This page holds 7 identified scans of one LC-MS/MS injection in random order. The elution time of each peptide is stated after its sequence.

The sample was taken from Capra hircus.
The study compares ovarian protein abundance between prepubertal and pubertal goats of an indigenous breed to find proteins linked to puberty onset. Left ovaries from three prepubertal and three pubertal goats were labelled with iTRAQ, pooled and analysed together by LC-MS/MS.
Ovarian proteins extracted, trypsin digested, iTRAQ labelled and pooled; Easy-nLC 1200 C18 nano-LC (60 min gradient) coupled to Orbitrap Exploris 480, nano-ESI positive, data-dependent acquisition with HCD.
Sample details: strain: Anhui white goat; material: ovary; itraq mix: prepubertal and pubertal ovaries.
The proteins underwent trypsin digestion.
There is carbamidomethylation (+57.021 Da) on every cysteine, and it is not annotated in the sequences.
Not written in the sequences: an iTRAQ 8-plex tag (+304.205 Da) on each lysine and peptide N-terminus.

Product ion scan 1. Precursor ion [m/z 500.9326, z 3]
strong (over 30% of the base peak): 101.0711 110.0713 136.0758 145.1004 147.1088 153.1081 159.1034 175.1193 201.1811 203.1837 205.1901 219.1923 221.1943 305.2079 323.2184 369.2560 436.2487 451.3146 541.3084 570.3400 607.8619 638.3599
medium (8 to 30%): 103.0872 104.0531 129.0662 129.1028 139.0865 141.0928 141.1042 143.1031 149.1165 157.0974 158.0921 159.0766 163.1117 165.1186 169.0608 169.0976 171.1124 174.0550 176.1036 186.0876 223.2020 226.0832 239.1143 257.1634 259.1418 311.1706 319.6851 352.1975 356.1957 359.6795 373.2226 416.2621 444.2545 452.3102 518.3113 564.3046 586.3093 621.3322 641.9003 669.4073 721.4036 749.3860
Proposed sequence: MQGQNPPAPTR [99%]
Assigned peaks: 101.07 immonium Q; 104.05 immonium M; 158.09 y1-NH3; 175.12 y1; 259.14 y2-NH3; 311.17 y6-NH3 2+; 319.69 y6 2+; 356.20 y3-NH3; 373.22 y3; 436.25 b1; 444.25 y4; 541.31 y5; 564.30 b2; 621.33 b3; 638.36 y6; 749.39 b4
Elution time: 24.2 minutes

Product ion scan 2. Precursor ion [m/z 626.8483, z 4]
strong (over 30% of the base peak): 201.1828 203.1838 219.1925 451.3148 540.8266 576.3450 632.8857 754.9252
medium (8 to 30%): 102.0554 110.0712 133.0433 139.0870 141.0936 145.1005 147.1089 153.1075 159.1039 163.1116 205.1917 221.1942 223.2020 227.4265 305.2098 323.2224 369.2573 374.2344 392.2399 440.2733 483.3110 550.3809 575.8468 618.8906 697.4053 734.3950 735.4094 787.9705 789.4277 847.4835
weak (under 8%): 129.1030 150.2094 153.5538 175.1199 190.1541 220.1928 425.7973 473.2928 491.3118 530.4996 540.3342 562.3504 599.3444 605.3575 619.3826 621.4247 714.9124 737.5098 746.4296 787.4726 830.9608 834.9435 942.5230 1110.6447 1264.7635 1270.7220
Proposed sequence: KLDDAIEDCTNAVK [99%]
Assigned peaks: 102.06 immonium E; 133.04 immonium C(cam); 305.21 tag ion; 369.26 b1 2+; 425.80 b2 2+; 451.31 y1; 483.31 b3 2+; 540.83 b4 2+; 550.38 y2; 576.35 b5 2+; 621.42 y3; 632.89 b6 2+; 697.41 b7 2+; 737.51 b1; 754.93 b8 2+; 834.94 b9 2+; 1264.76 b6
Elution time: 37.4 minutes

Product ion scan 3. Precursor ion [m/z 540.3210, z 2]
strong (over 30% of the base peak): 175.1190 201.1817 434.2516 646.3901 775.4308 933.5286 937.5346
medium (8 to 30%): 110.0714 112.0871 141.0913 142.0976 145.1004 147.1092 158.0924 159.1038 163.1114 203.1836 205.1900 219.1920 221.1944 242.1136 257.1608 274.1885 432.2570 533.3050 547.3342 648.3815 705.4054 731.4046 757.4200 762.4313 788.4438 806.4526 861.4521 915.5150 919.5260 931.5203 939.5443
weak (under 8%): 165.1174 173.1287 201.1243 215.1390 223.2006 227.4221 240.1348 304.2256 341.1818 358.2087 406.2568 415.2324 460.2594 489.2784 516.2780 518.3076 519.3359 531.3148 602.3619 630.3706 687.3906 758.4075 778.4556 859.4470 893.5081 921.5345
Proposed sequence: ELTGTVR [99%]
Assigned peaks: 112.09 immonium R-NH3; 158.09 y1-NH3; 173.13 TV-CO internal; 175.12 y1; 201.12 TV internal; 215.14 LT internal; 257.16 y2-NH3; 274.19 y2; 358.21 y3-NH3; 406.26 a1; 415.23 y4-NH3; 432.26 y4; 434.25 b1; 516.28 y5-NH3; 519.34 a2; 531.31 prec-H2O 2+; 533.31 y5; 547.33 b2; 630.37 b3-H2O; 646.39 y6; 648.38 b3; 687.39 b4-H2O; 705.41 b4; 778.46 a5; 788.44 b5-H2O; 806.45 b5
Elution time: 26.5 minutes

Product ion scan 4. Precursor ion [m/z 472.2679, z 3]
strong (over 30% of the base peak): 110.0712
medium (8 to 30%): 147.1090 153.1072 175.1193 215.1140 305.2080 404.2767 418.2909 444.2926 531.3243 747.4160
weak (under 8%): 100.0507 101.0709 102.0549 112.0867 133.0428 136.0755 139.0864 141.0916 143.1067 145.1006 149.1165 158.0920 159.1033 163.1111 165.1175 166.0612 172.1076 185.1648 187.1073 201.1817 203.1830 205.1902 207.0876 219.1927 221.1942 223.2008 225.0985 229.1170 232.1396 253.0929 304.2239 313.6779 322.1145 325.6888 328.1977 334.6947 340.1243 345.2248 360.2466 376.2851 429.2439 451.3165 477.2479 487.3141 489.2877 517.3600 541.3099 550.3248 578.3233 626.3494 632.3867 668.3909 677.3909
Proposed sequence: VLDDHSVIGR [99%]
Assigned peaks: 110.07 immonium H; 112.09 immonium R-NH3; 158.09 y1-NH3; 175.12 y1; 187.11 SV internal; 207.09 HS-H2O internal; 215.11 y2-NH3; 225.10 HS internal; 229.12 LD internal; 232.14 y2; 253.09 DH internal; 322.11 DHS-H2O internal; 325.69 y6-H2O 2+; 328.20 y3-NH3; 334.69 y6 2+; 340.12 DHS internal; 345.22 y3; 376.29 a1; 404.28 b1; 444.29 y4; 477.25 b6-H2O 2+; 517.36 b2; 531.32 y5; 632.39 b3; 668.39 y6; 747.42 b4
Elution time: 34.2 minutes

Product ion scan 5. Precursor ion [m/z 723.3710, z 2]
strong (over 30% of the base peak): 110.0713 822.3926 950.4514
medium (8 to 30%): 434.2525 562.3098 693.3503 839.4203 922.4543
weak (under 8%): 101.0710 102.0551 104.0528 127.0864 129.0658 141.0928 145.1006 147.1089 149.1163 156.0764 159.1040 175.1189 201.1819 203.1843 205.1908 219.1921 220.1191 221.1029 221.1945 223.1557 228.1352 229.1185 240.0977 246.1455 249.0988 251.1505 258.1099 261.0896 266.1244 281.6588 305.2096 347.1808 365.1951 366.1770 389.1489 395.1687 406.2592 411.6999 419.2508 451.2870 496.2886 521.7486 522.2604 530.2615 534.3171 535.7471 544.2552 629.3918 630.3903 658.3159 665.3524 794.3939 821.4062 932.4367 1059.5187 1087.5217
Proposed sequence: EQMEQHLNL [99%]
Assigned peaks: 101.07 immonium Q; 102.06 immonium E; 104.05 immonium M; 110.07 immonium H; 223.16 HL-CO internal; 228.14 y2-H2O; 229.12 y2-NH3; 246.15 y2; 251.15 HL internal; 261.09 ME internal; 266.12 QH internal; 305.21 tag ion; 389.15 QME internal; 395.17 EQH internal; 406.26 a1; 434.25 b1; 496.29 y4; 534.32 a2; 535.75 b6-NH3 2+; 544.26 b6 2+; 562.31 b2; 665.35 a3; 693.35 b3; 794.39 a4; 822.39 b4; 922.45 a5; 932.44 b5-H2O; 950.45 b5; 1059.52 a6; 1087.52 b6
Elution time: 37.7 minutes

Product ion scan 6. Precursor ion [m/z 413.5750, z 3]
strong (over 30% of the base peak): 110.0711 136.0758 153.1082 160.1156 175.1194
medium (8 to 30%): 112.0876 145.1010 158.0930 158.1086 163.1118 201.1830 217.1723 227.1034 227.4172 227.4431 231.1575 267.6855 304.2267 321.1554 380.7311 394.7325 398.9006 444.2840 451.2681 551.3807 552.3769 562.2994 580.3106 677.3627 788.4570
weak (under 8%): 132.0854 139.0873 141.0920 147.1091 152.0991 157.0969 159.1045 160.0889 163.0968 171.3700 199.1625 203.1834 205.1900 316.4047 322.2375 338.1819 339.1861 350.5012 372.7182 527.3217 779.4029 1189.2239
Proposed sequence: RTPELYR [99%]
Assigned peaks: 112.09 immonium R-NH3; 136.08 immonium Y; 158.09 y1-NH3; 175.12 y1; 231.16 b1 2+; 321.16 y2-NH3; 338.18 y2; 339.19 y5 2+; 394.73 b4 2+; 451.27 y3; 562.30 y4-H2O; 580.31 y4; 677.36 y5; 788.46 b4
Elution time: 24.1 minutes

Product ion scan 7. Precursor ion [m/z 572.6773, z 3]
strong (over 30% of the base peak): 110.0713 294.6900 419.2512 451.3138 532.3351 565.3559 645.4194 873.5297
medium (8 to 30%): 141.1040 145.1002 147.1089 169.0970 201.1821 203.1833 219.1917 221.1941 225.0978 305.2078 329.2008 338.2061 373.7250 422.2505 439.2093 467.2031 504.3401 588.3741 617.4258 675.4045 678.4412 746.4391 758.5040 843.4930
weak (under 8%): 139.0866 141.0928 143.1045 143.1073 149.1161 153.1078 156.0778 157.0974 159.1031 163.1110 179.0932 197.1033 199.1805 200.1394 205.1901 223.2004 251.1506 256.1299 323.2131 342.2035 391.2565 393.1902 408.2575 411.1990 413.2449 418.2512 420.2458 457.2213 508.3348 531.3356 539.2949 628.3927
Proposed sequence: NLLLDPASHK [99%]
Assigned peaks: 110.07 immonium H; 169.10 PA internal; 197.10 SH-CO internal; 225.10 SH internal; 256.13 PAS internal; 294.69 y2 2+; 305.21 tag ion; 329.20 y3-H2O 2+; 338.21 y3 2+; 373.73 y4 2+; 391.26 a1; 413.24 y5-H2O 2+; 419.25 b1; 422.25 y5 2+; 451.31 y1; 504.34 a2; 532.34 b2; 588.37 y2; 617.43 a3; 628.39 b3-NH3; 645.42 b3; 675.40 y3; 746.44 y4; 758.50 b4; 843.49 y5; 873.53 b5
Elution time: 36.7 minutes